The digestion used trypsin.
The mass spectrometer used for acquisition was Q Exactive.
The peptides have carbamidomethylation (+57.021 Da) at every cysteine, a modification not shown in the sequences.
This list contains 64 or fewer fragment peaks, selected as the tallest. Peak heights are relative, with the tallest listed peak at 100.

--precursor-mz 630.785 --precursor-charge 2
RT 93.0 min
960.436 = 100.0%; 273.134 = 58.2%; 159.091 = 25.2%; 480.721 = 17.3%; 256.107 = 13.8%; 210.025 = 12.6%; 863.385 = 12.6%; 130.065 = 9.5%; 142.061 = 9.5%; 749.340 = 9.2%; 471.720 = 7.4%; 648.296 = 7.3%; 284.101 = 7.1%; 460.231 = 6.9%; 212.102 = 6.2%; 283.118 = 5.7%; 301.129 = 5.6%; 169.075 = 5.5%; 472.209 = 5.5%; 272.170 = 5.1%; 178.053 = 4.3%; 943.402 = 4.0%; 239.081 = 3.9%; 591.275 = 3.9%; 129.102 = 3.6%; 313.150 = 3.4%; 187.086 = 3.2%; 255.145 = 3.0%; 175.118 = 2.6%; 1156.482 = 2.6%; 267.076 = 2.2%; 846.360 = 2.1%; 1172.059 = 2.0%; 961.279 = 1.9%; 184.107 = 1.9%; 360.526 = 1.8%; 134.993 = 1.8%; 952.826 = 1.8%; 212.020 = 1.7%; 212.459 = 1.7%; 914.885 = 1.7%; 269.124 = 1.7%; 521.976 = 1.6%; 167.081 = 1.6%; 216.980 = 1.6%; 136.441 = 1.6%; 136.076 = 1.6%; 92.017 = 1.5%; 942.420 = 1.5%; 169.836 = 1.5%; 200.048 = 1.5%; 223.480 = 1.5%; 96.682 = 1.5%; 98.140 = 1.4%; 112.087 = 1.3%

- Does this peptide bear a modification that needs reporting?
  None to report.

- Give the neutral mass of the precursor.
  Using (m/z − 1.00728) × 2, the mass is 1259.555 Da.

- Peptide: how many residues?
  11 residues.

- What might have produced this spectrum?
  NWPNTGMGMPR
Confidence: confident, 99%

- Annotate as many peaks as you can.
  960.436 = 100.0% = y9; 273.134 = 58.2% = a2; 159.091 = 25.2% = imm(W); 480.721 = 17.3% = y9^2; 256.107 = 13.8% = ?; 210.025 = 12.6% = ?; 863.385 = 12.6% = y8; 130.065 = 9.5% = ?; 142.061 = 9.5% = ?; 749.340 = 9.2% = y7; 471.720 = 7.4% = y9-H2O^2; 648.296 = 7.3% = y6; 284.101 = 7.1% = b2-NH3; 460.231 = 6.9% = y4; 212.102 = 6.2% = PN internal; 283.118 = 5.7% = b2-H2O; 301.129 = 5.6% = b2; 169.075 = 5.5% = ?; 472.209 = 5.5% = y9-NH3^2; 272.170 = 5.1% = y2; 178.053 = 4.3% = ?; 943.402 = 4.0% = y9-NH3; 239.081 = 3.9% = ?; 591.275 = 3.9% = y5; 129.102 = 3.6% = ?; 313.150 = 3.4% = PNT internal; 187.086 = 3.2% = ?; 255.145 = 3.0% = y2-NH3; 175.118 = 2.6% = y1; 1156.482 = 2.6% = ?; 267.076 = 2.2% = ?; 846.360 = 2.1% = y8-NH3; 1172.059 = 2.0% = ?; 961.279 = 1.9% = ?; 184.107 = 1.9% = PN-CO internal; 360.526 = 1.8% = ?; 134.993 = 1.8% = ?; 952.826 = 1.8% = ?; 212.020 = 1.7% = ?; 212.459 = 1.7% = ?; 914.885 = 1.7% = ?; 269.124 = 1.7% = ?; 521.976 = 1.6% = ?; 167.081 = 1.6% = ?; 216.980 = 1.6% = ?; 136.441 = 1.6% = ?; 136.076 = 1.6% = ?; 92.017 = 1.5% = ?; 942.420 = 1.5% = y9-H2O; 169.836 = 1.5% = ?; 200.048 = 1.5% = ?; 223.480 = 1.5% = ?; 96.682 = 1.5% = ?; 98.140 = 1.4% = ?; 112.087 = 1.3% = imm(R-NH3)

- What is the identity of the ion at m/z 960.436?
  Ion: y9. m/z: 960.436. Corresponds to the last 9 residues (PNTGMGMPR), charge 1+.

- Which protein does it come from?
  Large ribosomal subunit protein uL4m (ECC02_002975, A0A7J6YCQ1, Trypanosoma cruzi), residues 176 to 186 (shared; other genes: 3).

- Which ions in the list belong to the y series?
  y1, y2, y4, y5, y6, y7, y8 and y9.